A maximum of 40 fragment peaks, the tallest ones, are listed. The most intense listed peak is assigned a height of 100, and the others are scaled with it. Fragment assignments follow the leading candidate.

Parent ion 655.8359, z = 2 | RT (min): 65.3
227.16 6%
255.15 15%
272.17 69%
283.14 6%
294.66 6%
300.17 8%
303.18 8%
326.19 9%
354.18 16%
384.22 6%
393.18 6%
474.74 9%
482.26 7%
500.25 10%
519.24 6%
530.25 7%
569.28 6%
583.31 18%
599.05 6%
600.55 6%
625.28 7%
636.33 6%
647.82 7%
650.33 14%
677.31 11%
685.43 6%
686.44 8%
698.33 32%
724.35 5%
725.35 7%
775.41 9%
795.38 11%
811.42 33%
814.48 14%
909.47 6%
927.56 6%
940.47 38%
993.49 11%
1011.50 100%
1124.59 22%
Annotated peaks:
a2 272.17
b2 300.17
y4 482.26
b4 500.25
y5 583.31
y6 698.33
y7 811.42
y8 940.47
y9-H2O 993.49
y9 1011.50
y10 1124.59
Top hit: WIAELDTFSTK
Confidence: very high
Lower-ranked matches: none close
Formula: C61H91N13O19
Calculated monoisotopic mass: 1309.6554 Da
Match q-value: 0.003
Order not shown by the fragments: F8-K11

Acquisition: Derived from Adineta vaga. Conditions of this sample: material: whole animal soluble protein extract. Proteins were proteolysed with trypsin. Analysis was carried out on timsTOF Pro.